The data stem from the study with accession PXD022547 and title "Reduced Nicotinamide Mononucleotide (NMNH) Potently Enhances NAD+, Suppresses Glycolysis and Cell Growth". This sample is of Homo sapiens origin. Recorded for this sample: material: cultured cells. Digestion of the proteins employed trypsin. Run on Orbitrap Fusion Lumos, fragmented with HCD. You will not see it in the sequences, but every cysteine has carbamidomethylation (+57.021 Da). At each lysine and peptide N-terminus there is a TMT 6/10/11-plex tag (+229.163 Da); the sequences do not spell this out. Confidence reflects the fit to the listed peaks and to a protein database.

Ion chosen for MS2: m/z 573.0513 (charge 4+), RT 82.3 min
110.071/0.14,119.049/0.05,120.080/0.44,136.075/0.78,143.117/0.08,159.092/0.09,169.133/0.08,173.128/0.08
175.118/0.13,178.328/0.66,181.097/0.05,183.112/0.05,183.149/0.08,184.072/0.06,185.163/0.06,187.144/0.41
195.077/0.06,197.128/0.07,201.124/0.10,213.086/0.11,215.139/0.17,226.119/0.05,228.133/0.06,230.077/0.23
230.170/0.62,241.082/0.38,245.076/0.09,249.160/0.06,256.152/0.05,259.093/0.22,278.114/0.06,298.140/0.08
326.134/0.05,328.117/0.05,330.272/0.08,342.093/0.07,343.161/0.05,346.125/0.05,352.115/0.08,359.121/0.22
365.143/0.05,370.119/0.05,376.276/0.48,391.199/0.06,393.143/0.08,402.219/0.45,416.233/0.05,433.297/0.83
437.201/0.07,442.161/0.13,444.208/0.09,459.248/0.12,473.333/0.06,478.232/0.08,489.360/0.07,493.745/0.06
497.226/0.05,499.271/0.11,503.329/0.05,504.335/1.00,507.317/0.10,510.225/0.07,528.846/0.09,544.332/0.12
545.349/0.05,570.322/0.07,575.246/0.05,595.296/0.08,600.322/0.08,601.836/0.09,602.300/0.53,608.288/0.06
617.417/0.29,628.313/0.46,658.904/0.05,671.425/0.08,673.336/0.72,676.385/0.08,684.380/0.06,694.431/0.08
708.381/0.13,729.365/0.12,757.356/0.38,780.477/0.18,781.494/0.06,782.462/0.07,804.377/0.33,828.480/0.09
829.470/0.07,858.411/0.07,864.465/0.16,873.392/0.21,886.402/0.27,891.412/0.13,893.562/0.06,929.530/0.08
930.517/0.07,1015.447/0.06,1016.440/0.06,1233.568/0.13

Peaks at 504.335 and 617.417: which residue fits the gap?
The residue mass of leucine or isoleucine (L/I) is 113.084, which matches the gap of 113.082.

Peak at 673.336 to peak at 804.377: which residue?
The residue matching the gap of 131.041 is methionine (M), residue mass 131.040.

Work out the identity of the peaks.
y1 = 376.28 | y2 = 433.30 | y3 = 504.34 | y4 = 617.42 | y5 = 780.48 | y6 = 893.56 | b2 = 416.23 | b4 = 602.30 | b5 = 673.34 | b6 = 804.38 | b7 = 891.41 | b11 = 1233.57 | b7-18 = 873.39 | int DGG = 230.08 | int GGY = 278.11 | int LDGG = 343.16 | int GGYL = 391.20 | int DGGY = 393.14 | imm Y = 136.08 | cleaved tag = 230.17

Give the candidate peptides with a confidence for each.
GEADAMSLDGGYLYIAGK - very strong, 99%

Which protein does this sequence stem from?
Serotransferrin (TF, Q29443, Bos taurus), residues 406 to 423.

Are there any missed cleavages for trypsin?
No missed sites.

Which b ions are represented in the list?
b2, b4, b5, b6, b7 and b11.

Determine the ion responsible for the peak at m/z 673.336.
The identity of the m/z 673.336 peak is b5: the first 5 residues (GEADA), charge 1+.